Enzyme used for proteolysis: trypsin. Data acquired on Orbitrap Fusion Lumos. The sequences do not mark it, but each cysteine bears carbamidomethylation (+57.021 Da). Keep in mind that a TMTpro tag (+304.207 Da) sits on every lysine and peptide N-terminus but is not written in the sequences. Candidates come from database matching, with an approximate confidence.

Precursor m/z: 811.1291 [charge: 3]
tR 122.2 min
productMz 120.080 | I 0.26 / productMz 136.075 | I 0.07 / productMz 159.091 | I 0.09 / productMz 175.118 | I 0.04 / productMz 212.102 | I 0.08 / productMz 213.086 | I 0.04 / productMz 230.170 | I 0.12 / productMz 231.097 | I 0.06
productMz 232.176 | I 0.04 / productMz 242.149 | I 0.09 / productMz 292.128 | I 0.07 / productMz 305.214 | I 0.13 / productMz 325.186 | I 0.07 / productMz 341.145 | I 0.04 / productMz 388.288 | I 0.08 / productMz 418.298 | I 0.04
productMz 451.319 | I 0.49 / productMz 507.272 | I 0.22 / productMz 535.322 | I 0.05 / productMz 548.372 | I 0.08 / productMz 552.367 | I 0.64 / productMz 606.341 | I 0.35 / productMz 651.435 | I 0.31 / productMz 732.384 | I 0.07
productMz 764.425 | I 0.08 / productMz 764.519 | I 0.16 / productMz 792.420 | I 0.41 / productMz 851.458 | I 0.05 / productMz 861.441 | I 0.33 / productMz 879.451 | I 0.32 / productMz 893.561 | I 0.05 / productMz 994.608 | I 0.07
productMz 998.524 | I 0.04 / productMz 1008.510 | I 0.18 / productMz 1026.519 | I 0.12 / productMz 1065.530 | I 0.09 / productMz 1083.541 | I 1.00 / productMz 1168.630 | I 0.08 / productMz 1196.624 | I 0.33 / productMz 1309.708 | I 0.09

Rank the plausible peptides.
SDVWSFGILQTELVTK, probability 0.99

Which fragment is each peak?
y1 +K = 451.319 | y2 +T = 552.367 | y3 +V = 651.435 | y4 +L = 764.519 | y5 +E = 893.561 | y6 +T = 994.608 | b2 +SD = 507.272 | b3 +V = 606.341 | b4 +W = 792.420 | b5 +S = 879.451 | b6 +F = 1026.519 | b7 +G = 1083.541 | b8 +I = 1196.624 | b9 +L = 1309.708 | b5-H2O = 861.441 | b6-H2O = 1008.510 | b7-H2O = 1065.530 | a4 = 764.425 | a5 = 851.458 | a6 = 998.524 | a8 = 1168.630 | int(TE-H2O) = 213.086 | int(TE) = 231.097 | int(LQ) = 242.149 | int(SFG) = 292.128 | F immonium = 120.080 | W immonium = 159.091 | tag ion = 305.214

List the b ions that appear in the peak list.
b2, b3, b4, b5, b6, b7, b8 and b9.

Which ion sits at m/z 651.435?
m/z 651.435 is identified as y3, representing the last 3 residues (VTK), charge 1+.